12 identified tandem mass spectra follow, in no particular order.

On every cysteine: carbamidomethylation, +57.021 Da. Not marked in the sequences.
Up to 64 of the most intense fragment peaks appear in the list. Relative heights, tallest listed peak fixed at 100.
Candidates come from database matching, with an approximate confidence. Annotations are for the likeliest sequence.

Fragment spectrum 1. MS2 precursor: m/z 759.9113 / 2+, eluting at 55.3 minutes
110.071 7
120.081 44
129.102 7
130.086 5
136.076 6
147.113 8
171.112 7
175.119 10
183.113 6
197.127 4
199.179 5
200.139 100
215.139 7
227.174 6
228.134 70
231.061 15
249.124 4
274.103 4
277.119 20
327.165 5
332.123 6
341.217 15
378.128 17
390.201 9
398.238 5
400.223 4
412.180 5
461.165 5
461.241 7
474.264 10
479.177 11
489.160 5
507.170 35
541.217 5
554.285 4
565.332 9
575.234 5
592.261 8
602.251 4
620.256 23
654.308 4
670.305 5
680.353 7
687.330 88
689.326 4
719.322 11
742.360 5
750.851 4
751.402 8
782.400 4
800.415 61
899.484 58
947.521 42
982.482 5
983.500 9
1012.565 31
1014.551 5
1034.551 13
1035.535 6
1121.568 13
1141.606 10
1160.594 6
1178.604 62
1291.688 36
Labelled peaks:
120.081	imm F
129.102	y1-H2O
130.086	y1-NH3
147.113	y1
171.112	int(IG)
197.127	int(PV)
199.179	int(II-CO)
200.139	a2
227.174	int(II)
228.134	b2
341.217	b3
398.238	b4
474.264	y9 2+
554.285	b6-H2O
565.332	y5
680.353	y6
751.402	y7
947.521	y9
1034.551	y10
1121.568	y11
1160.594	y12-H2O
1178.604	y12
1291.688	y13
Ranked matches:
1. NIIGSSPVADFSAIK [99%]

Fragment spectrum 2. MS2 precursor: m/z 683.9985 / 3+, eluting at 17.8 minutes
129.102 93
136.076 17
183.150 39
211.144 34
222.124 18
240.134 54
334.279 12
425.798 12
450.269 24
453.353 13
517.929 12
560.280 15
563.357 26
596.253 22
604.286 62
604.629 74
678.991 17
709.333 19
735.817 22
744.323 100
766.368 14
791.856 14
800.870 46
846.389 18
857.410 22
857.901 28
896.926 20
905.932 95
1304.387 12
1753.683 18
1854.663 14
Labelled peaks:
129.102	y1-H2O
183.150	int(PL-CO)
211.144	int(PL)
222.124	b2-H2O
240.134	b2
450.269	b4
563.357	b5
596.253	y5
604.286	y16 3+
709.333	y6
735.817	y13-NH3 2+
744.323	y13 2+
791.856	y14-H2O 2+
800.870	y14 2+
846.389	y7
857.410	y15 2+
896.926	y16-H2O 2+
905.932	y16 2+
Ranked matches:
1. (-17.03)-QKPLISNSHTDHLMGCTK [90%]

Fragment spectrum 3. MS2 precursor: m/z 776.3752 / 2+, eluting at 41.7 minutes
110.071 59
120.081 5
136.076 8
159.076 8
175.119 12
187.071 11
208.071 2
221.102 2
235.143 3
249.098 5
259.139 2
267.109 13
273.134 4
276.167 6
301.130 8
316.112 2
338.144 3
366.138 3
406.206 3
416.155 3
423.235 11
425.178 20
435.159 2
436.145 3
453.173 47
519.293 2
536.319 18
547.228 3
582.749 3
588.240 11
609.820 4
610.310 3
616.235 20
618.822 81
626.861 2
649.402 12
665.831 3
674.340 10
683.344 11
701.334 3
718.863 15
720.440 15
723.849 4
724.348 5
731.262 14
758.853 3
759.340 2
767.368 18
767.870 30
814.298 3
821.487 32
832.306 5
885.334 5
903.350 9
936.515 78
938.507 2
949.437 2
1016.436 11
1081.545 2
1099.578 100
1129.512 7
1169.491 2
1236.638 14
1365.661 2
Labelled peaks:
110.071	imm H
120.081	imm F
136.076	imm Y
159.076	a2
175.119	y1
187.071	b2
249.098	int(EH-H2O)
259.139	y2-NH3
267.109	int(EH)
273.134	int(HY-CO)
276.167	y2
301.130	int(HY)
316.112	b3
338.144	int(AEH)
366.138	b6 2+
406.206	y3-NH3
416.155	int(HYD)
423.235	y3
425.178	a4
435.159	b4-H2O
453.173	b4
519.293	y4-NH3
536.319	y4
588.240	a5
609.820	y10-H2O 2+
610.310	y10-NH3 2+
616.235	b5
618.822	y10 2+
649.402	y5
674.340	y11-H2O 2+
683.344	y11 2+
718.863	y12 2+
720.440	y6
731.262	b6
767.368	prec-H2O 2+
767.870	prec-H2O 2+ iso1
814.298	b7-H2O
821.487	y7
832.306	b7
885.334	b8-H2O
903.350	b8
936.515	y8
1016.436	b9
1099.578	y9
1129.512	b10
1236.638	y10
Ranked matches:
1. DAEHYDTAILFTR [99%]

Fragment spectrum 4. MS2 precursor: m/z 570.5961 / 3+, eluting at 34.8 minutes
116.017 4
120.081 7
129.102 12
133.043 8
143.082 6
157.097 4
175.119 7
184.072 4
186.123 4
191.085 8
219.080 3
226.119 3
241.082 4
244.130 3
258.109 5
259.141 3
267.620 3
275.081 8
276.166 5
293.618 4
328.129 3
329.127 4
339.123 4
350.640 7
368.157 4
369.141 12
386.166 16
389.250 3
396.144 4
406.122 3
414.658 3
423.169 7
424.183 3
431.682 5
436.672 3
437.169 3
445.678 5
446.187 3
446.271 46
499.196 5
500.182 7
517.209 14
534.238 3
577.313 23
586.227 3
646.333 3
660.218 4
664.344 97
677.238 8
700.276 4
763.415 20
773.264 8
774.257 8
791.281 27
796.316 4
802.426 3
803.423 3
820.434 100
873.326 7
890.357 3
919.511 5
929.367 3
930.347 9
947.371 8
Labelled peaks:
129.102	int(VG-CO)
133.043	imm C(cam)
157.097	int(VG)
175.119	y1
186.123	y3-H2O 2+
191.085	int(SM-CO)
219.080	int(SM)
226.119	int(GVS-H2O)
241.082	b2-NH3
244.130	int(GVS)
258.109	b2
259.141	y2-NH3
275.081	int(CN)
276.166	y2
368.157	b3-H2O
369.141	b3-NH3
386.166	b3
389.250	y3
406.122	int(MCN)
446.271	y4
499.196	b4-H2O
500.182	b4-NH3
517.209	b4
577.313	y5
646.333	y6-H2O
660.218	b5-NH3
664.344	y6
677.238	b5
763.415	y7
773.264	b6-H2O
774.257	b6-NH3
791.281	b6
802.426	y8-H2O
803.423	y8-H2O iso1
820.434	y8
873.326	b7-NH3
890.357	b7
919.511	y9
929.367	b8-H2O
930.347	b8-NH3
947.371	b8
Ranked matches:
1. QEQMCNVGVSMGLTR [99%]

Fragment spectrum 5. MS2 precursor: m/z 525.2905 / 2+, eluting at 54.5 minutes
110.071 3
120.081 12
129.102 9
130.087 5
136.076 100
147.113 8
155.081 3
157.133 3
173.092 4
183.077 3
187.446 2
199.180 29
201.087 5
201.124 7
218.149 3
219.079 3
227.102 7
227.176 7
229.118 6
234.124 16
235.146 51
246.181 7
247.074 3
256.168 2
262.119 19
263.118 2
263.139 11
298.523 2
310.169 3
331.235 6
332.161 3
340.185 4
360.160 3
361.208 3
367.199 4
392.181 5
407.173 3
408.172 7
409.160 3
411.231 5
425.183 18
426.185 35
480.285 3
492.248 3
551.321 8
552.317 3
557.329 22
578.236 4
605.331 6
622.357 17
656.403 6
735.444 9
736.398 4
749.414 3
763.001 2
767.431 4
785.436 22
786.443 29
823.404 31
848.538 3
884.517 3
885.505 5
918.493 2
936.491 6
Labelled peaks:
129.102	y1-H2O
130.087	y1-NH3
147.113	y1
199.180	a2
227.176	b2
246.181	y2
361.208	y3
492.248	y4
605.331	y5
823.404	y7
936.491	y8
Ranked matches:
1. LLSMLMDVK [99%]

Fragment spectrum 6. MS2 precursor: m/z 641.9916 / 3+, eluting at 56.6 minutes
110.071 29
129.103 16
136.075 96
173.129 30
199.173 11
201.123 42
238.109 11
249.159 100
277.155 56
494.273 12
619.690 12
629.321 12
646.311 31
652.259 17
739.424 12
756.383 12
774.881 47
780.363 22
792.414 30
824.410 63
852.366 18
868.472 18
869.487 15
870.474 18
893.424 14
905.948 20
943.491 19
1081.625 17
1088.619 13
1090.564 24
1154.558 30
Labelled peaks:
110.071	imm H
136.075	imm Y
173.129	int(SL-CO)
201.123	int(SL)
249.159	a2
277.155	b2
646.311	y10 2+
774.881	y13 2+
780.363	y6
792.414	y14-CH4SO 2+
824.410	y14 2+
905.948	y15 2+
943.491	y8-CH4SO
1090.564	y9-CH4SO
1154.558	y9
Ranked matches:
1. LYVGSLHFNITEDM(+15.99)LR [90%]

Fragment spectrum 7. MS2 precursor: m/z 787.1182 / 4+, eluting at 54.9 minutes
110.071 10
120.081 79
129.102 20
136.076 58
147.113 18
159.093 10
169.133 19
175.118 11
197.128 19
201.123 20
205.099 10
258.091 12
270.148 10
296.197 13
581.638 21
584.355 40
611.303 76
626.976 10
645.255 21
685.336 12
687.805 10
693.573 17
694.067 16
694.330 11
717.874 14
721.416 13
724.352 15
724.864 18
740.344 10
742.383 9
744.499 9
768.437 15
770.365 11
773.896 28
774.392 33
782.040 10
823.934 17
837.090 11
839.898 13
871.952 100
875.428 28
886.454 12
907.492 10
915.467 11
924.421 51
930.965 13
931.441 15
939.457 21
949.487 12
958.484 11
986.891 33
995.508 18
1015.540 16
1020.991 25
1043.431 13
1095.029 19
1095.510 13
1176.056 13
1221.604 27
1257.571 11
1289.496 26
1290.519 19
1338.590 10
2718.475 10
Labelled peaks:
110.071	imm H
120.081	imm F
136.076	imm Y
175.118	y1
201.123	b2
270.148	b3-H2O
584.355	y5
717.874	y12 2+
721.416	y6
875.428	y15 2+
924.421	y22 3+
939.457	y16 2+
1020.991	y17 2+
1176.056	y19 2+
Ranked matches:
1. LSSSPCYYFYQAEDGQHMFLHPVNVR [90%]

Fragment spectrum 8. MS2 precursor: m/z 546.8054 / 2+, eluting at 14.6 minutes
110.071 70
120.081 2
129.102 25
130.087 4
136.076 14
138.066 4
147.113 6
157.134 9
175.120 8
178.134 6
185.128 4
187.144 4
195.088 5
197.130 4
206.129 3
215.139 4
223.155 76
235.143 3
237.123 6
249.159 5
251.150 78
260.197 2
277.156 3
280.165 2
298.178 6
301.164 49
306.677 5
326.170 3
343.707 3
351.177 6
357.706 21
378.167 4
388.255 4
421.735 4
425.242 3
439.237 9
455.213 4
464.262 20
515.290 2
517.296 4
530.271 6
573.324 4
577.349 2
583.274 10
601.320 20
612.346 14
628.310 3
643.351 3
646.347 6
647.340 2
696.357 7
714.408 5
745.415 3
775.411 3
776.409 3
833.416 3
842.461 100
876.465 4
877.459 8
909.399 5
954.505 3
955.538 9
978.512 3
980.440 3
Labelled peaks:
110.071	imm H
129.102	y1-H2O
130.087	y1-NH3
147.113	y1
197.130	int(PV)
223.155	a2
251.150	b2
260.197	y2
326.170	int(PVE)
388.255	y3
421.735	y7 2+
455.213	int(PVEE)
517.296	y4
583.274	int(PVEEQ)
696.357	int(PVEEQL)
745.415	y6
833.416	b7
842.461	y7
955.538	y8
Ranked matches:
1. HLPVEEQLK [99%]

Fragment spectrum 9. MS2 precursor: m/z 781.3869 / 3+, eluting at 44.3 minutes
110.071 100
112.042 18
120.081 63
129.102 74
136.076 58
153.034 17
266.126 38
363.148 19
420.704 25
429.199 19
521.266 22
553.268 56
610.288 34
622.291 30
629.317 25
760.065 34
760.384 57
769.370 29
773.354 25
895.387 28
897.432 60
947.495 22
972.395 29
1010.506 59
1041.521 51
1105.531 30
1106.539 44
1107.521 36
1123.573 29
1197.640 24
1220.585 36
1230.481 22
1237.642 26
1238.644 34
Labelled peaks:
110.071	imm H
120.081	imm F
266.126	b2
363.148	b3-H2O
420.704	b7 2+
521.266	y9-CH4SO 2+
553.268	y9 2+
610.288	y10 2+
622.291	b5
769.370	b6
895.387	y7
897.432	b8
1010.506	b9
1041.521	y9-CH4SO
1105.531	y9
1123.573	b10
1220.585	b11-NH3
1237.642	b11
1238.644	b11 iso1
Ranked matches:
1. HQDLQFAGLLNPLDSPHHM(+15.99)R [90%]

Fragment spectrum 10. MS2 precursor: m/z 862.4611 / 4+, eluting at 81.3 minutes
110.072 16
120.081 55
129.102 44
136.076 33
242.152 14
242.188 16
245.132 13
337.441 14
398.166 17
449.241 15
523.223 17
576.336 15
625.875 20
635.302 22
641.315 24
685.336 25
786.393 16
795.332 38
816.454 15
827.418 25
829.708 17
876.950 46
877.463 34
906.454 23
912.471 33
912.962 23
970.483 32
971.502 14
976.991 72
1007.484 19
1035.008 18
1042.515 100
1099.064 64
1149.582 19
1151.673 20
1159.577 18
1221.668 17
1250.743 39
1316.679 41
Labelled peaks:
110.072	imm H
129.102	y1-H2O
242.152	int(AVA)
242.188	b2
245.132	int(IM)
398.166	y8 2+
449.241	y5
576.336	b10 2+
625.875	b11 2+
635.302	y7
795.332	y8
827.418	y16 2+
876.950	y17 2+
912.471	y18 2+
976.991	y19 2+
1007.484	y10
1042.515	y20 2+
1099.064	y21 2+
1151.673	b10
1250.743	b11
1316.679	y13
Ranked matches:
1. LKLPILSEEQVIMEAVAEHPIVIVCGETGSGK [90%]

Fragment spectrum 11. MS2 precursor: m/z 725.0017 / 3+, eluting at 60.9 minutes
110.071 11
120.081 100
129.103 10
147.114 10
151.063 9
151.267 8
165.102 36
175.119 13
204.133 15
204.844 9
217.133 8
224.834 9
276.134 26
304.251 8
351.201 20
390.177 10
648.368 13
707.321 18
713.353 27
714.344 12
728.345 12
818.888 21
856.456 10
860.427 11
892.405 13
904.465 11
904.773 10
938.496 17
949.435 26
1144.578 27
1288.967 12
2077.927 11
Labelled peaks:
110.071	imm H
120.081	imm F
129.103	y1-H2O
147.114	y1
204.133	y2
276.134	b2
351.201	y3
390.177	b3
648.368	y6
818.888	y14 2+
892.405	y15 2+
949.435	y16 2+
1144.578	y10
Ranked matches:
1. FQNFGQFCPHDFPTVFGK [90%]

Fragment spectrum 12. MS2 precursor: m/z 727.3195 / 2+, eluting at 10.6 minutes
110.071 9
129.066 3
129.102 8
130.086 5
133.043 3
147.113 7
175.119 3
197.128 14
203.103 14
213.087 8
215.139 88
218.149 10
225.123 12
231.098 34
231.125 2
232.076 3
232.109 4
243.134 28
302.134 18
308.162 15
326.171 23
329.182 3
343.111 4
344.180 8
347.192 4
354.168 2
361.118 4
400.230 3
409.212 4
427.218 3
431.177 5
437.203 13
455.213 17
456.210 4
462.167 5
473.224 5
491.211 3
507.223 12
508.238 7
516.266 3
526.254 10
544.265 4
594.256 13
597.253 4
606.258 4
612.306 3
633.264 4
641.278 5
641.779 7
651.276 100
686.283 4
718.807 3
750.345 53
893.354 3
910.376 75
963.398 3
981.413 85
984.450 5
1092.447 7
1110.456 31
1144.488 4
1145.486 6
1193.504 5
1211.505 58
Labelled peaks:
129.102	y1-H2O
130.086	y1-NH3
133.043	imm C(cam)
147.113	y1
203.103	int(TE-CO)
213.087	int(TE-H2O)
215.139	a2
218.149	y2
225.123	b2-H2O
231.098	int(TE)
232.076	int(AC)
243.134	b2
302.134	int(TEA)
326.171	b3-H2O
329.182	y3-H2O
344.180	b3
347.192	y3
361.118	int(EAC)
455.213	b4-H2O
462.167	int(TEAC)
473.224	b4
491.211	y9 2+
507.223	y4
516.266	a5
526.254	b5-H2O
544.265	b5
594.256	y5
597.253	y11-H2O 2+
606.258	y11 2+
633.264	y6-H2O
651.276	y6
686.283	b6-H2O
718.807	prec-NH3 2+
750.345	y7
893.354	y8-NH3
910.376	y8
963.398	y9-H2O
981.413	y9
1092.447	y10-H2O
1110.456	y10
1193.504	y11-H2O
1211.505	y11
Ranked matches:
1. EITEACVGSCEAK [99%]

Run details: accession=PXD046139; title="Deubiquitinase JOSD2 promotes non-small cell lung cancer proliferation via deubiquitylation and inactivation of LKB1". The sample was prepared from Homo sapiens. The study asks how the deubiquitinase JOSD2 promotes non-small cell lung cancer growth, and it identifies LKB1 as a substrate whose kinase activity JOSD2 suppresses. Experimental condition: material: cell lysate affinity pull-down. Proteins were digested with trypsin. Instrument: Q Exactive Plus (fragmentation by HCD).